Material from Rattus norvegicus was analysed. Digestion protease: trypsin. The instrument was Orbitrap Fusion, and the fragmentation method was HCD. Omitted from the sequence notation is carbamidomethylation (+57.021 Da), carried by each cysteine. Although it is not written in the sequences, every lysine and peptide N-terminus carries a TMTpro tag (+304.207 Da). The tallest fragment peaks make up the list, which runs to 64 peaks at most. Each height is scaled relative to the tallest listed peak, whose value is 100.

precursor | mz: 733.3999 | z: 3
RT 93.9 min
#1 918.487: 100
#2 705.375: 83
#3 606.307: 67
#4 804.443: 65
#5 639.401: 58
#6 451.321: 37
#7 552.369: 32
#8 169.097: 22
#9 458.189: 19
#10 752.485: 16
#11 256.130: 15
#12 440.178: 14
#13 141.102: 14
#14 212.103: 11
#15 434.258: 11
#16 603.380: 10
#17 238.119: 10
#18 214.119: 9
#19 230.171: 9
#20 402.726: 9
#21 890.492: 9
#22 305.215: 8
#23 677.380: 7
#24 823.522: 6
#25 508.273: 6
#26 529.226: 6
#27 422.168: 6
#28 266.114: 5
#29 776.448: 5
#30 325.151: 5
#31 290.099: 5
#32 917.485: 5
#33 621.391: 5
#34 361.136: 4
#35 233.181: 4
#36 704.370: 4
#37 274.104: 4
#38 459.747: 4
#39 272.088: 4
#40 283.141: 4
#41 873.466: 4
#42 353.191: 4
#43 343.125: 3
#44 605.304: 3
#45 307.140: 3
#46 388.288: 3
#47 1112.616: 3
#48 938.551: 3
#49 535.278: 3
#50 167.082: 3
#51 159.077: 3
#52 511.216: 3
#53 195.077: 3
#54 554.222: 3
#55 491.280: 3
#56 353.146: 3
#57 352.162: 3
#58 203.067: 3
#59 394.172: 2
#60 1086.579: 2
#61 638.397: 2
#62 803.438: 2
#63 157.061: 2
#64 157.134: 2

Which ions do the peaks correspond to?
918.487: b6
705.375: b4
606.307: b3
804.443: b5
639.401: y3
451.321: y1
552.369: y2
169.097: int(PA)
458.189: int(PASSD)
752.485: y4
256.130: int(PAS)
141.102: int(PA-CO)
212.103: int(NP)
434.258: b1
238.119: int(PAS-H2O)
214.119: int(VN)
890.492: a6
305.215: whole tag
677.380: a4
823.522: y5
529.226: int(PASSDA)
776.448: a5
290.099: int(SSD)
621.391: y3-H2O
361.136: int(ASSD)
274.104: int(SDA)
272.088: int(SSD-H2O)
283.141: int(NPA)
1112.616: y8
938.551: y6
159.077: int(AS)
491.280: b2
203.067: int(SD)
1086.579: b8

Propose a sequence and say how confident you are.
EGDVVNPASSDALSTK 99%

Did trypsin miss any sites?
No site was missed.

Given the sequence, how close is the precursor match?
Calc. m/z 733.3981, error +2.5 ppm.

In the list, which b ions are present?
b1, b2, b3, b4, b5, b6 and b8.